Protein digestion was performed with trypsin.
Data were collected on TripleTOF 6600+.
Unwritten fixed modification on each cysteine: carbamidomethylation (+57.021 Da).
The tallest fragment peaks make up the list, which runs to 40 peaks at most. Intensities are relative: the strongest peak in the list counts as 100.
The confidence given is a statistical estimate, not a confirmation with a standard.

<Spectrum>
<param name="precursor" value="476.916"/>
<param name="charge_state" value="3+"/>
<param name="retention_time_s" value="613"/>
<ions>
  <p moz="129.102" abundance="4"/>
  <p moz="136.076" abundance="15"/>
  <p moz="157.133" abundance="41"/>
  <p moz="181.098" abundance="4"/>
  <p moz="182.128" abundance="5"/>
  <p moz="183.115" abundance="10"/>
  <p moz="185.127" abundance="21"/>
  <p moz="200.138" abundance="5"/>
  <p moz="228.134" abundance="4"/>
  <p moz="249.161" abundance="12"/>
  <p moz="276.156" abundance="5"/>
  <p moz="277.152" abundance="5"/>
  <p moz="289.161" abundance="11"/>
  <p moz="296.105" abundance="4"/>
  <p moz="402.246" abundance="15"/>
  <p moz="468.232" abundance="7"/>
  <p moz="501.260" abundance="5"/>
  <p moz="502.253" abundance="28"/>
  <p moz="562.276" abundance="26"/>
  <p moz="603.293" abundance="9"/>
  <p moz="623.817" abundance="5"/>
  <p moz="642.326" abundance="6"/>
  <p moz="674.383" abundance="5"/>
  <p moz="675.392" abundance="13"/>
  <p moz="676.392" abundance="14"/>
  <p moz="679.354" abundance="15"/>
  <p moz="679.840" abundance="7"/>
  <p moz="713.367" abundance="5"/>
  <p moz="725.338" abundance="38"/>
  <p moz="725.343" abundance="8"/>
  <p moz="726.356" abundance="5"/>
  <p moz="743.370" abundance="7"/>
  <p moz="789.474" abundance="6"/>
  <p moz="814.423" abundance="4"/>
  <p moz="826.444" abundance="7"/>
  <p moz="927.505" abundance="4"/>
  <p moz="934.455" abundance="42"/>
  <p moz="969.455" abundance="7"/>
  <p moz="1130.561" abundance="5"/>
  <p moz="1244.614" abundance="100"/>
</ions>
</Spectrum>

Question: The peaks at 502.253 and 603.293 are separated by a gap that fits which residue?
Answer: The distance between the peaks is 101.040, which fits the residue mass of threonine (T), 101.048.

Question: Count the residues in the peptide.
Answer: 12 residues in total.

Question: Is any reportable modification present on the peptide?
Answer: No modifications to list.

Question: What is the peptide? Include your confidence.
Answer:
1) ALNERELTPEEK	99%

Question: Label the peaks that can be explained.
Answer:
- 1244.614: y10+
- 157.133: a2+
- 502.253: y4+
- 185.127: b2+
- 679.354: y11++
- 603.293: y5+
- 826.444: b7+
- 200.138: int. LN-CO
- 276.156: y2+
- 1130.561: y9+
- 501.260: y8++
- 713.367: b6+
- 129.102: y1-H2O+
- 228.134: int. LN
- 927.505: b8+

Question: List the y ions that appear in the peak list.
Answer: y2, y4, y5, y8, y9, y10 and y11.

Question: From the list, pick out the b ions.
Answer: b2, b6, b7 and b8.